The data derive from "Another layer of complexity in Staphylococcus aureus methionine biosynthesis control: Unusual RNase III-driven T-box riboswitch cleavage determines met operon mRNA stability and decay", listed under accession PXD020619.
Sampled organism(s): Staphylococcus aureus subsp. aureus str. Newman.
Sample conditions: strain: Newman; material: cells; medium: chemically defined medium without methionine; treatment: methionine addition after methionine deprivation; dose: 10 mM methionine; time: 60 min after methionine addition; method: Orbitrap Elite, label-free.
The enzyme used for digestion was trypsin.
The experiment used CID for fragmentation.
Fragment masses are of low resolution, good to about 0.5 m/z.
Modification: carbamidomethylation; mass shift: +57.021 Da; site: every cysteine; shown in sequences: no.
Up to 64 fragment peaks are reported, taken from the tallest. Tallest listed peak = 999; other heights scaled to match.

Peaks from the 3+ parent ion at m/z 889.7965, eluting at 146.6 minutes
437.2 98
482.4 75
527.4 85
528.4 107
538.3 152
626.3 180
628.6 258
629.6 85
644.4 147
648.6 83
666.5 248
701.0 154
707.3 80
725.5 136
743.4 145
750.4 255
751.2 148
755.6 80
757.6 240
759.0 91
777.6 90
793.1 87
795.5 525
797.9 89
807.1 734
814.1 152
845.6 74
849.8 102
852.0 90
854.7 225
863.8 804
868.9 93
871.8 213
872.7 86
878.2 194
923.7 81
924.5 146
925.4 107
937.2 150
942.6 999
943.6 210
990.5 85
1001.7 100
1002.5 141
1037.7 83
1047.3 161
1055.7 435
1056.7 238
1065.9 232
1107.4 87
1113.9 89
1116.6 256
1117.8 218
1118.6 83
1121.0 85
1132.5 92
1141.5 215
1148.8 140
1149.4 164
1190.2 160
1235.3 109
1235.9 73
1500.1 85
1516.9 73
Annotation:
* 538.3 = y4
* 666.5 = y5
* 795.5 = y6
* 942.6 = y7
* 1055.7 = y8
* 528.4 = y8(2+)
* 1141.5 = y20(2+)
* 1235.3 = y22(2+)
* 1500.1 = b15
* 750.4 = b15(2+)
* 807.1 = b16(2+)
* 863.8 = b17(2+)
* 937.2 = b18(2+)
* 1001.7 = b19(2+)
* 1065.9 = b20(2+)
* 1116.6 = b21(2+)
* 924.5 = y7-H2O
* 854.7 = b17-H2O(2+)
* 1107.4 = b21-H2O(2+)
* 777.6 = a8 or y6-H2O
* 925.4 = y7-H2O 13C
* 943.6 = y7 13C
* 1056.7 = y8 13C
Leading candidate: VVTSPSFSPDKILGAILFEQTM[Oxidation]DR
Estimated confidence: strong, 90%
Modifications: oxidation on M22; Molecular formula: C119H191N29O38S; Monoisotopic mass: 2666.3626 Da; Error: +1.9 ppm; Share of listed intensity explained: 57%; Bonds covered: 9 of 23; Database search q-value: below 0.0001; Organism: Staphylococcus aureus; Observed mass: 2666.368 Da; Residues whose order the peaks leave open: T3-S4, P5-A15, M22-R24